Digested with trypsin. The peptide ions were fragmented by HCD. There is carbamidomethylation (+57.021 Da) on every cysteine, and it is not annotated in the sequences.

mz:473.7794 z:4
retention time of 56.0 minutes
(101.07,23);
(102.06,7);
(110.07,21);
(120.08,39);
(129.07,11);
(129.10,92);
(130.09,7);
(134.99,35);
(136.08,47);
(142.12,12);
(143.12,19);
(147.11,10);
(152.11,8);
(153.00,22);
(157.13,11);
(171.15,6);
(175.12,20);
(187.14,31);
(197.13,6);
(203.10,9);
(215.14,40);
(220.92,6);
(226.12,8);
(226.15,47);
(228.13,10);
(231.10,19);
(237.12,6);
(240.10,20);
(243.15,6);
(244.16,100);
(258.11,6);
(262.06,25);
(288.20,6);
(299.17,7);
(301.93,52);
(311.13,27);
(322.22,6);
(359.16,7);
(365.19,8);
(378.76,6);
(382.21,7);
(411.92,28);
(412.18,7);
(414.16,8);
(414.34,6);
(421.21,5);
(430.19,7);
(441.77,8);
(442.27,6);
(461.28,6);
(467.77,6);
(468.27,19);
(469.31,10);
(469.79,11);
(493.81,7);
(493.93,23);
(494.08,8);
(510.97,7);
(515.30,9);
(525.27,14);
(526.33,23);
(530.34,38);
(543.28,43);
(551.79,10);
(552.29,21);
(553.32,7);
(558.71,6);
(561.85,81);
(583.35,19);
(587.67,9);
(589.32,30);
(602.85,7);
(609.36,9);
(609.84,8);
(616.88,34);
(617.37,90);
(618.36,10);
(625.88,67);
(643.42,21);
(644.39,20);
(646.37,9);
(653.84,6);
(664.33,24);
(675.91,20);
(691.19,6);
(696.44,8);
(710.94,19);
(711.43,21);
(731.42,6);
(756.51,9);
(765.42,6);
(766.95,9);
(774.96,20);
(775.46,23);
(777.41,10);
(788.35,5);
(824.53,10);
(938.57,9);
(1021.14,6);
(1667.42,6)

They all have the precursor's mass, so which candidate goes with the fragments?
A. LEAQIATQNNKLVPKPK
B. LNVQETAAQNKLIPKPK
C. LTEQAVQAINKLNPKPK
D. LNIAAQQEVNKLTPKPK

Final answer: C, LTEQAVQAINKLNPKPK.

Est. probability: 99%
Assigned peaks: {"147.11": "y1", "244.16": "y2", "469.31": "y4", "583.35": "y5", "696.44": "y6", "824.53": "y7", "938.57": "y8", "469.79": "y8²⁺", "526.33": "y9²⁺", "561.85": "y10²⁺", "625.88": "y11²⁺", "710.94": "y13²⁺", "774.96": "y14²⁺", "215.14": "b2", "543.28": "b5", "129.10": "y1-H2O", "130.09": "y1-NH3", "226.15": "y2-H2O", "461.28": "y8-NH3²⁺", "617.37": "y11-NH3²⁺", "197.13": "b2-H2O", "525.27": "b5-H2O", "646.37": "b12-H2O²⁺", "187.14": "a2", "299.17": "int(QAV)", "359.16": "int(TEQ)", "430.19": "int(TEQA)", "101.07": "imm(Q)", "102.06": "imm(E)", "775.46": "y14²⁺ M+1"}